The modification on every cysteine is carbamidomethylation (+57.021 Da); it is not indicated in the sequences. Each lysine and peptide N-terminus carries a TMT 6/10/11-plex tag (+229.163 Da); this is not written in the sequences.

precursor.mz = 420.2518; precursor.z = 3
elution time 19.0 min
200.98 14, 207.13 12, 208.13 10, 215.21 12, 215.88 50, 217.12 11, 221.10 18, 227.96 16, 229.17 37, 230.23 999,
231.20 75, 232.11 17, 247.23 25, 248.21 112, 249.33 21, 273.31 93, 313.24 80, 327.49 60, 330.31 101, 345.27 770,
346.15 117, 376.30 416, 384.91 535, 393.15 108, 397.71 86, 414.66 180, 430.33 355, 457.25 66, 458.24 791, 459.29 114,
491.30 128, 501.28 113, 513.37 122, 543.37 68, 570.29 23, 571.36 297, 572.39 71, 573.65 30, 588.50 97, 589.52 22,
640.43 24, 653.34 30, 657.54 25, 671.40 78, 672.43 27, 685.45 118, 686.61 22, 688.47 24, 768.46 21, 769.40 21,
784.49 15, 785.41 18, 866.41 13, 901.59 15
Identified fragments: 376.30 = y1+, 671.40 = y4+, 458.24 = y6++, 345.27 = b1+, 588.50 = b3+, 784.49 = b5+, 393.15 = b5++, 768.46 = y5-H2O+, 384.91 = y5-H2O++, 570.29 = b3-H2O+, 571.36 = b3-NH3+, 414.66 = p-H2O+++, 589.52 = b3+ M+1, 672.43 = y4+ M+1
Interpretation: DQDVPVK (prob. 90%)
Modifications: only the fixed ones
Formula: C50[13C]8H97N11[15N]2O17
Precursor mass error: +0.1 ppm
Explained intensity: 50%
Bonds covered: 4 of 6
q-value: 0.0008
Protein match: FAT atypical cadherin 1 (Fat1, A0A1L1SQU7)
Position in protein: 1561-1567

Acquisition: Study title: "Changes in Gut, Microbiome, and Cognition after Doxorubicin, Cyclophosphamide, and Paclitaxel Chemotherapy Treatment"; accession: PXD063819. Sample species: Mus musculus. The peptides result from digestion with trypsin. Analysis was carried out on Orbitrap Eclipse. Fragments were measured at unit resolution, so match them within 0.5 m/z.